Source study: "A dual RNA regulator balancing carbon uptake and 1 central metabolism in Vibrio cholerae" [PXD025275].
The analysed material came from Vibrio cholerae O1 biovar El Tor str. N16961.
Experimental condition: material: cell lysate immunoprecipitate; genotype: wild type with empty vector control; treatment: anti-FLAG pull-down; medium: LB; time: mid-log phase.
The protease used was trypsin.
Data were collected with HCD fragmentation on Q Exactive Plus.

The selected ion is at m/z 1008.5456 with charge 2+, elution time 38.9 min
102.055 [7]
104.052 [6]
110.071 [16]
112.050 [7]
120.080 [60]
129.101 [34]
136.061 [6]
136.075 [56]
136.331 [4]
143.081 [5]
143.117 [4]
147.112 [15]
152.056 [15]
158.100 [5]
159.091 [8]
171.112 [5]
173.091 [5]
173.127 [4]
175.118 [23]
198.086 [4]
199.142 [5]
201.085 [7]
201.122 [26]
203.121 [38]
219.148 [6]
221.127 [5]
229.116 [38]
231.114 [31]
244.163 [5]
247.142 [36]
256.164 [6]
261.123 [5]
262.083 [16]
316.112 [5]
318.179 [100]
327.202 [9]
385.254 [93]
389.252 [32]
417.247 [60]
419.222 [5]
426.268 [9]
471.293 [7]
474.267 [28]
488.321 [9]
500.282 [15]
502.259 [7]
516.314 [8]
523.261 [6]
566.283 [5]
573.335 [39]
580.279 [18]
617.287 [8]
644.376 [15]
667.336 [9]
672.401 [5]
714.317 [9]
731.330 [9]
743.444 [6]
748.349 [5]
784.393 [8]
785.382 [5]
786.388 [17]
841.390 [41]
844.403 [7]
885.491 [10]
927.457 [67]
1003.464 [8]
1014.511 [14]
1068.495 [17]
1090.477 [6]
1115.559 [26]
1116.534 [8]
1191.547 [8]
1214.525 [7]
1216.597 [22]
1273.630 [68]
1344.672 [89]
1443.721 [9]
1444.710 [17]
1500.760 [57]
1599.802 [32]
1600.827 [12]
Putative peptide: VFAVVGVAGTTETGNIDPLR
P(correct): 99%
Modifications: none
Chemical formula: C89H146N24O29
Theoretical neutral mass: 2015.0688 Da
Matched intensity: 57%
Cleavages seen: 13 of 19
Organism: Vibrio cholerae
Precursor neutral mass: 2015.077 Da
Assigned peaks: b3 (318.179), y3 (385.254), y13 (1344.672), y12 (1273.630), imm. F (120.080), b4 (417.247), y15 (1500.760), b6 (573.335), internal ID (229.116), b2 (247.142), y16 (1599.802), a4 (389.252), y10 (1115.559), internal ID-CO (201.122), y1 (175.118), y11 (1216.597), y4 (500.282), y9 (1014.511), y14 (1443.721), internal AVVG (327.202), a5 (488.321), b5 (516.314), imm. E (102.055), a2 (219.148), b8 (743.444), internal VVG (256.164), b7 (672.401), internal AV (171.112), internal VV (199.142), internal AV-CO (143.117)